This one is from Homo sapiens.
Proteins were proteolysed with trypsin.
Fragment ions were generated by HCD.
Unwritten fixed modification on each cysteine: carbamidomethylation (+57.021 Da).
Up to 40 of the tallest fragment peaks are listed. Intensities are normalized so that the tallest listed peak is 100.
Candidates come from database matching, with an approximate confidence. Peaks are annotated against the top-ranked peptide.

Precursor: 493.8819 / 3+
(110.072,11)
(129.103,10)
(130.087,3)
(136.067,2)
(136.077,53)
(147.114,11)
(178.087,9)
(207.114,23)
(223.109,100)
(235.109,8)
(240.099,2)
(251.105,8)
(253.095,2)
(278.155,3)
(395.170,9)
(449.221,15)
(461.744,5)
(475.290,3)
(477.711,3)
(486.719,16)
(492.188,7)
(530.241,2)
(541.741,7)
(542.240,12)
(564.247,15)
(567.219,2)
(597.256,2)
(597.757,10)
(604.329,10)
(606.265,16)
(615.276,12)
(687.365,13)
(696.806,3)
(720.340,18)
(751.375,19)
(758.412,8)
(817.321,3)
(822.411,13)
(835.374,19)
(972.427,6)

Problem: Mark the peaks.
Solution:
mz,ion
110.072,imm H
129.103,y1-H2O
130.087,y1-NH3
136.077,imm Y
147.114,y1
223.109,a2
251.105,b2
253.095,internal HN(+0.98)
278.155,y2
395.170,internal EQH
449.221,y4
477.711,y9-H2O 2+
486.719,y9 2+
541.741,y10-H2O 2+
542.240,y10-NH3 2+
564.247,y5
606.265,y11-H2O 2+
615.276,y11 2+
696.806,y12 2+
720.340,y7
817.321,b7
835.374,y8
972.427,y9

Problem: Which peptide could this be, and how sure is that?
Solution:
1. SYEQHN(+0.98)GVDGNMK [almost certain, 99%]